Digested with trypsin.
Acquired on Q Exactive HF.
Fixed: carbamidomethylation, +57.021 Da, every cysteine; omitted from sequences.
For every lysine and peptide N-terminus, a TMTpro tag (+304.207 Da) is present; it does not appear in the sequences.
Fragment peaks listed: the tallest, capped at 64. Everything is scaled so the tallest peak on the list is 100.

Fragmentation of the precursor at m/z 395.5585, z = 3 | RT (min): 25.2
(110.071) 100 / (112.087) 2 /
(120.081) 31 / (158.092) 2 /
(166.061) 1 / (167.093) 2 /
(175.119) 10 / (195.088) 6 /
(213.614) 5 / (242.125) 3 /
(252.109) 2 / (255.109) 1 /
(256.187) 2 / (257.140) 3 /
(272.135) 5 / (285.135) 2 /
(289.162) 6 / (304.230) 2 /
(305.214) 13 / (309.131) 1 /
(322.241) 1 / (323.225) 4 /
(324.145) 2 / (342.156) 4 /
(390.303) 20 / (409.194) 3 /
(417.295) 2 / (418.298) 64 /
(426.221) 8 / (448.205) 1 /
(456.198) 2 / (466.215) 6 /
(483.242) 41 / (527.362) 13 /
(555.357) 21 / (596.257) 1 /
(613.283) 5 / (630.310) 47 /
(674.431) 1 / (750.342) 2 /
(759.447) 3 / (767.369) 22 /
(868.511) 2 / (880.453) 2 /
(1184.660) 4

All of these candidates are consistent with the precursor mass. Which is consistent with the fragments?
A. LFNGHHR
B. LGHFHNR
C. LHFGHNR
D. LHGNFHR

Option C: LHFGHNR.

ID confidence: high
Labelled peaks: 110.071 -> imm(H), 112.087 -> imm(R-NH3), 120.081 -> imm(F), 158.092 -> y1-NH3, 167.093 -> internal GH-CO, 175.119 -> y1, 195.088 -> internal GH, 213.614 -> y3 2+, 242.125 -> y4 2+, 252.109 -> internal HN, 257.140 -> internal HF-CO, 272.135 -> y2-NH3, 285.135 -> internal HF, 289.162 -> y2, 305.214 -> cleaved tag, 309.131 -> internal GHN, 342.156 -> internal HFG, 390.303 -> a1, 409.194 -> y3-NH3, 418.298 -> b1, 426.221 -> y3, 456.198 -> internal FGHN, 466.215 -> y4-NH3, 483.242 -> y4, 527.362 -> a2, 555.357 -> b2, 613.283 -> y5-NH3, 630.310 -> y5, 674.431 -> a3, 750.342 -> y6-NH3, 759.447 -> b4, 767.369 -> y6, 1184.660 -> p